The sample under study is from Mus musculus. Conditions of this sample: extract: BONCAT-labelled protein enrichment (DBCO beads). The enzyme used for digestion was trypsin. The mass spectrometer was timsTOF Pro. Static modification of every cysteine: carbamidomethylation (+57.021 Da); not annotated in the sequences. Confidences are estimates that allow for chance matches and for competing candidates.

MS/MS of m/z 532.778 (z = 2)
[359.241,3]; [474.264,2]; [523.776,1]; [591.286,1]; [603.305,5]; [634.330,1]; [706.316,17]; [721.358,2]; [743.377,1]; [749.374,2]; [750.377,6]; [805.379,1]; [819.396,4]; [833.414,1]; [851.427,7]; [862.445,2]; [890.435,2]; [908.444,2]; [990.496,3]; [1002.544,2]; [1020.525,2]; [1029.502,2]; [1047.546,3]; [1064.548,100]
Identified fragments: 359.241 (y3 +IAR) | 474.264 (y4 +D) | 603.305 (y5 +E) | 750.377 (y6 +F) | 851.427 (y7 +T) | 591.286 (b5) | 706.316 (b6 +D) | 819.396 (b7 +I) | 890.435 (b8 +A) | 833.414 (y7-18) | 990.496 (y8-17) | 862.445 (a8) | 523.776 (parent-18^2) | 1064.548 (parent)
Best hit: GRTFEDIAR (99%)
Molecular formula: C45H73N15O15
Explained intensity: 89%
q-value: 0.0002
Taxon: Mus musculus
Measured neutral mass: 1063.541 Da
Order taken from the database: G1-R2